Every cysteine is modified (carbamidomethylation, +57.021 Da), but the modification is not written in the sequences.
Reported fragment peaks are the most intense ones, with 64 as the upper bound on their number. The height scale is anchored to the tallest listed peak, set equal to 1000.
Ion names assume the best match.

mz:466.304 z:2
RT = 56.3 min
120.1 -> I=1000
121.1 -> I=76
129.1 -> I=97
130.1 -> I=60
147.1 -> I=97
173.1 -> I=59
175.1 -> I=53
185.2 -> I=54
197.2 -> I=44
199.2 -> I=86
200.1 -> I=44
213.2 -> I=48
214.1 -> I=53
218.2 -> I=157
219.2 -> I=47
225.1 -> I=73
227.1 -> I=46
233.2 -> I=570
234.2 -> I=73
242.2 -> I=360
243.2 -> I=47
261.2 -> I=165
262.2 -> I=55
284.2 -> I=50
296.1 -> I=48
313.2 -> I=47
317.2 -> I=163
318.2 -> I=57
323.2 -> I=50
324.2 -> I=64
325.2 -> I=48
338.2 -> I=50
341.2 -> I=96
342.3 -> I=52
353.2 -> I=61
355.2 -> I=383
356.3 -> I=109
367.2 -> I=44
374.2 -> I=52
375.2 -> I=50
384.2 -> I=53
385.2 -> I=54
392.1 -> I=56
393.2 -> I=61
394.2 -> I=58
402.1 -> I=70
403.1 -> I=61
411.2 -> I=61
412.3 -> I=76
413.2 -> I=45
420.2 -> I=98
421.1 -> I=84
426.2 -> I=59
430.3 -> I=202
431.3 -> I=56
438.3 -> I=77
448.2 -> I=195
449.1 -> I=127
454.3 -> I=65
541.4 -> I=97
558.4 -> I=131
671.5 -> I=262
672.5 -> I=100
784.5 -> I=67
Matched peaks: 147.1 -> y1 | 218.2 -> y2 | 317.2 -> y3 | 430.3 -> y4 | 558.4 -> y5 | 671.5 -> y6 | 784.5 -> y7 | 261.2 -> b2 | 374.2 -> b3 | 129.1 -> y1-H2O | 541.4 -> y5-NH3 | 233.2 -> a2 | 431.3 -> y4 isotope | 672.5 -> y6 isotope
Matches: {"FLIQLVAK": "very high"}
Share of listed intensity explained: 32%; Protein match: Uncharacterized protein (Tb05.27M3.474, Q57Z60); Taxon: Trypanosoma brucei; Measured neutral mass: 930.593 Da; Residues whose order the peaks leave open: none

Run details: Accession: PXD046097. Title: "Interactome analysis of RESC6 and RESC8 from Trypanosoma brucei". The sample originates from Trypanosoma brucei. Sample details: strain: procyclic form 29-13; material: mitochondrial extract; extract: streptavidin pulldown of biotinylated proteins; genotype: RESC6-TurboID, RESC14 RNAi. Peptides were generated by digestion with trypsin. Instrument: Orbitrap Fusion Lumos (fragmentation by HCD). Fragment tolerance: 0.5 m/z.